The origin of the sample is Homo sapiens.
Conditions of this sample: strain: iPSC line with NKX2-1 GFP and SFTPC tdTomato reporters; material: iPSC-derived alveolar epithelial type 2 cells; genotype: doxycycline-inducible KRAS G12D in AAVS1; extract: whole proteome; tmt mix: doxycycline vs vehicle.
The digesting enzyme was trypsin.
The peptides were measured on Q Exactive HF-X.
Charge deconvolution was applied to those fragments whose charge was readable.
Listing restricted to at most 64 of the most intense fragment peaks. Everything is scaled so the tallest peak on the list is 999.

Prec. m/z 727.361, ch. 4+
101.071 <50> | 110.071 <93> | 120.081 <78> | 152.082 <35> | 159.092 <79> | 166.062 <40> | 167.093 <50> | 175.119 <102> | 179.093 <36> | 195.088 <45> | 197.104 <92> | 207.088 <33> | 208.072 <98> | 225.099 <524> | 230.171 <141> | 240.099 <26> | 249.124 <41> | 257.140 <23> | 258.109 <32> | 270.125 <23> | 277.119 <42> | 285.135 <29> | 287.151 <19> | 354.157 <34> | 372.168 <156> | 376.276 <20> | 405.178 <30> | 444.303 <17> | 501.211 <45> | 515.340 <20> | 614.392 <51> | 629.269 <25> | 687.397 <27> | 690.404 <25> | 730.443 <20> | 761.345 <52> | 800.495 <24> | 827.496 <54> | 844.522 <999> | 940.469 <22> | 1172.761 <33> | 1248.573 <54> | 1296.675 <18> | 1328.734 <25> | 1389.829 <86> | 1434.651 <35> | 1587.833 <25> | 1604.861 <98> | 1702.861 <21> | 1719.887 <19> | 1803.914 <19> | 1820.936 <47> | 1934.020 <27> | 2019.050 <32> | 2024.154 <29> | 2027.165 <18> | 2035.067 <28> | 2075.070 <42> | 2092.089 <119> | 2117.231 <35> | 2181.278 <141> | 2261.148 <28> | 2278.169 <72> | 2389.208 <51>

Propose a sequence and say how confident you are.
{"SHFEQWGTLTDC[Carbamidomethyl]VVMRDPNTK[TMT6plex]R": 0.99}

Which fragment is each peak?
mz,ion
844.52,y5
225.10,b2
372.17,b3
230.17,intact tag
2092.09,y16
175.12,y1
1604.86,y11
110.07,imm H
197.10,a2
159.09,imm W
120.08,imm F
2278.17,y17
827.50,y5-NH3
2389.21,y18-NH3
101.07,imm Q
1820.94,y13
501.21,b4
277.12,internal-FE
2075.07,y16-NH3
249.12,internal-FE-CO
354.16,b3-H2O
207.09,b2-H2O
258.11,internal-EQ
405.18,internal-FEQ
285.14,internal-HF
2261.15,y17-NH3
2035.07,y15
1934.02,y14
240.10,internal-EQ-H2O
1328.73,y9-NH3
1587.83,y11-NH3
629.27,b5
257.14,internal-HF-CO
940.47,y21^3+
1702.86,y12-NH3
730.44,y4-NH3
1803.91,y13-NH3
1719.89,y12

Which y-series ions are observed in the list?
y1, y5, y11, y12, y13, y14, y15, y16, y17 and y21.

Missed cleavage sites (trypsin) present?
Missed cleavages: 2; C-terminal to R16 and K21.